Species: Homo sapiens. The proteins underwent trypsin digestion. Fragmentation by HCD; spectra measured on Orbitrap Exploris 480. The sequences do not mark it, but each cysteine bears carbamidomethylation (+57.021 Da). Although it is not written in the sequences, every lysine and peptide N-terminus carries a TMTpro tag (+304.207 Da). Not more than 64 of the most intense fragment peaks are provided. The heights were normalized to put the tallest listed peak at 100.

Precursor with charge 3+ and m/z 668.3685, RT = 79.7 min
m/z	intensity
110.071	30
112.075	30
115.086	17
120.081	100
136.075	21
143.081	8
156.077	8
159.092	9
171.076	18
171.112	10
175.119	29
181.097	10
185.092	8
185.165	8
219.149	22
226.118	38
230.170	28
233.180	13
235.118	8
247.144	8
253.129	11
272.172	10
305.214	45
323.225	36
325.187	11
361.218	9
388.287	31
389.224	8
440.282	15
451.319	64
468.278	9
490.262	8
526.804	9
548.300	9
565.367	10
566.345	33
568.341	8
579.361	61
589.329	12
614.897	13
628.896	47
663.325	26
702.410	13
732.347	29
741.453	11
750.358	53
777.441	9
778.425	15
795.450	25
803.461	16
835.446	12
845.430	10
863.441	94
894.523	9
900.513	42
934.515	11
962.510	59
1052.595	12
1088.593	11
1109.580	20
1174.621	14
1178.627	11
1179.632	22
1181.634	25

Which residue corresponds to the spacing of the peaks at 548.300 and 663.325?
A residue mass of 115.027, that of aspartate (D), matches the observed gap of 115.025.

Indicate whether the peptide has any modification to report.
No.

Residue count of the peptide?
12 residues long.

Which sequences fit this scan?
NEDSLVFVQTDK
Est. probability: 0.99

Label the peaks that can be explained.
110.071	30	unassigned
112.075	30	unassigned
115.086	17	unassigned
120.081	100	imm F
136.075	21	unassigned
143.081	8	unassigned
156.077	8	unassigned
159.092	9	unassigned
171.076	18	unassigned
171.112	10	unassigned
175.119	29	unassigned
181.097	10	unassigned
185.092	8	unassigned
185.165	8	unassigned
219.149	22	unassigned
226.118	38	unassigned
230.170	28	unassigned
233.180	13	unassigned
235.118	8	unassigned
247.144	8	unassigned
253.129	11	unassigned
272.172	10	unassigned
305.214	45	cleaved tag
323.225	36	unassigned
325.187	11	unassigned
361.218	9	unassigned
388.287	31	unassigned
389.224	8	y(4)-H2O^2+
440.282	15	unassigned
451.319	64	y(1)
468.278	9	unassigned
490.262	8	unassigned
526.804	9	unassigned
548.300	9	b(2)
565.367	10	unassigned
566.345	33	y(2)
568.341	8	unassigned
579.361	61	unassigned
589.329	12	unassigned
614.897	13	unassigned
628.896	47	unassigned
663.325	26	b(3)
702.410	13	unassigned
732.347	29	b(4)-H2O
741.453	11	unassigned
750.358	53	b(4)
777.441	9	y(4)-H2O
778.425	15	y(4)-NH3
795.450	25	y(4)
803.461	16	unassigned
835.446	12	a(5)
845.430	10	b(5)-H2O
863.441	94	b(5)
894.523	9	y(5)
900.513	42	unassigned
934.515	11	a(6)
962.510	59	b(6)
1052.595	12	unassigned
1088.593	11	unassigned
1109.580	20	b(7)
1174.621	14	unassigned
1178.627	11	unassigned
1179.632	22	unassigned
1181.634	25	unassigned

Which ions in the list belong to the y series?
y1, y2, y4 and y5.

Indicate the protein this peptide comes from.
Alpha-2-macroglobulin (A2M, P01023), residues 124 to 135.

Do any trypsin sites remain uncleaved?
Zero missed sites.